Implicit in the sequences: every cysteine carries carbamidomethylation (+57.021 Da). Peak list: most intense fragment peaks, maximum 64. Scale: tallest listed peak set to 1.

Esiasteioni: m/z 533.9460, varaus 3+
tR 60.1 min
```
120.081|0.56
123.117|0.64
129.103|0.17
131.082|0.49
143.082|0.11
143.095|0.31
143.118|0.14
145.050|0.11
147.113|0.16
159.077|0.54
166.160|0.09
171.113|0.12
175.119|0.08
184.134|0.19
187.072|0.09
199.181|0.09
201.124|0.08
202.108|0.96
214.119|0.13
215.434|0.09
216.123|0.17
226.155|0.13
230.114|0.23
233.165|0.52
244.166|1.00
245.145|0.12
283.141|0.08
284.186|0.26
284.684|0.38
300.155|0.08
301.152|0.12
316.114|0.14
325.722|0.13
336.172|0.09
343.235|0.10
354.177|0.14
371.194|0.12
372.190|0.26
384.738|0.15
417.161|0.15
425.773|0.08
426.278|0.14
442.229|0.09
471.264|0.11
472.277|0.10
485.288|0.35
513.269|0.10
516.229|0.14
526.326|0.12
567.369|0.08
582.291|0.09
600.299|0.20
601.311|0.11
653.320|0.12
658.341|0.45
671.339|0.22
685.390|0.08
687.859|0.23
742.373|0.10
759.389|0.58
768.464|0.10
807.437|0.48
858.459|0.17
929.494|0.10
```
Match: SAAAAVEAAVTGEEVPK
P(correct): 0.99
Modifications: none
Chemical formula: C68H114N18O26
Explained intensity: 50%
Bond coverage: 15 of 16
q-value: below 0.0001
Organism: Ectocarpus siliculosus
Peak labels: [(244.166, "y2"), (759.389, "y7"), (159.077, "b2"), (131.082, "a2"), (658.341, "y6"), (372.190, "b5"), (230.114, "b3"), (671.339, "b8"), (600.299, "b7"), (858.459, "y8"), (129.103, "y1-18"), (147.113, "y1"), (417.161, "TGEE internal"), (354.177, "b5-18"), (143.118, "AV-28 internal"), (316.114, "GEE internal"), (226.155, "y2-18"), (214.119, "AAA internal"), (371.194, "y7-18(2+)"), (301.152, "b4"), (171.113, "AV internal"), (653.320, "b8-18"), (471.264, "b6"), (143.082, "AA internal"), (601.311, "y5"), (742.373, "b9"), (472.277, "y4"), (929.494, "y9"), (343.235, "y3"), (187.072, "GE internal"), (582.291, "b7-18"), (283.141, "b4-18"), (201.124, "VT internal"), (300.155, "AVE internal")]

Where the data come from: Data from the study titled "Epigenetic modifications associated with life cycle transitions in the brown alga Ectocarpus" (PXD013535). The specimen is from Ectocarpus siliculosus. Peptides were produced with trypsin as the protease. For these measurements the instrument was Q Exactive HF-X and fragmentation was done by HCD.